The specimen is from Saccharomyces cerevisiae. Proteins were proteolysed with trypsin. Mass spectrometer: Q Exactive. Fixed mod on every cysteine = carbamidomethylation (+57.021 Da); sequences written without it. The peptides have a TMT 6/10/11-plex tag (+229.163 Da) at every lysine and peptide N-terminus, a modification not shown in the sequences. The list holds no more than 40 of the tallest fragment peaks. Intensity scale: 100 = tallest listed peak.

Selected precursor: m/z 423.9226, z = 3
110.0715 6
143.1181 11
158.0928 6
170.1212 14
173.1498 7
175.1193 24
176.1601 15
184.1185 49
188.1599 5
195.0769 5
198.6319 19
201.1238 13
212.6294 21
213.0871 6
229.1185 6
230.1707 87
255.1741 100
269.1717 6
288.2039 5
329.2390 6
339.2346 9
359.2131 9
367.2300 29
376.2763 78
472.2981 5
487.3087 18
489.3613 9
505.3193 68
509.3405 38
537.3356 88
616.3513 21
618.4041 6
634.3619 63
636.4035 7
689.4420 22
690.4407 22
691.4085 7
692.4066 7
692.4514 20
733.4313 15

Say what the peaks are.
376.28: y1 +K
505.32: y2 +E
634.36: y3 +E
733.43: y4 +V
367.23: b1 +H
184.12: b1 2+
212.63: b2 2+ +G
537.34: b3 +I
269.17: b3 2+
636.40: b4 +V
487.31: y2-H2O
616.35: y3-H2O
339.23: a1
509.34: a3
201.12: int VE-CO
229.12: int VE
110.07: imm H
230.17: tag ion

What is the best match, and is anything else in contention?
HGIVEEK - high, 99%

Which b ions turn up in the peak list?
b1, b2, b3 and b4.

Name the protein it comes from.
Translationally-controlled tumor protein homolog (TMA19, P35691), residues 160 to 166.

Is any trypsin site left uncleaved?
No missed sites.